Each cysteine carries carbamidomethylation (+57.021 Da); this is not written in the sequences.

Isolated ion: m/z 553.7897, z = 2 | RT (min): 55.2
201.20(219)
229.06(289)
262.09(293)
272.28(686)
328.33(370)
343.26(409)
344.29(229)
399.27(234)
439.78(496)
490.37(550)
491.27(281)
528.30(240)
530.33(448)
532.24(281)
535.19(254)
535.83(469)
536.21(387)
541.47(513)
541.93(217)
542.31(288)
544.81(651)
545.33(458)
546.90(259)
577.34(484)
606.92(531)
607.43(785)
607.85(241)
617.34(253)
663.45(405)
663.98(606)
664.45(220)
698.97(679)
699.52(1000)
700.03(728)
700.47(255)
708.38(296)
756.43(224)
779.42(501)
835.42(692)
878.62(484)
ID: DIVAMSFAPR
Match probability: 0.99
PTMs: none
Calculated monoisotopic mass: 1105.5590 Da
Mass error: +5.3 ppm
Intensity explained: 42%
Bonds covered: 7 of 9
Interpreted peaks: 272.28 is y2, 343.26 is y3, 490.37 is y4, 577.34 is y5, 708.38 is y6, 779.42 is y7, 878.62 is y8, 439.78 is y8^2, 229.06 is b2, 328.33 is b3, 399.27 is b4, 530.33 is b5, 617.34 is b6, 835.42 is b8, 201.20 is a2, 544.81 is p-18^2

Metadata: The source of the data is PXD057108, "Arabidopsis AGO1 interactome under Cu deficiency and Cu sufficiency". Sample source (organism): Arabidopsis thaliana. Sample details: strain: Col-0; material: seedlings; time: 12 days growth; extract: Strep-Tactin affinity purification of TST-AGO1 complexes. The proteins underwent trypsin digestion. Spectra were recorded on Orbitrap Fusion using CID fragmentation. Fragment tolerance: 0.5 m/z.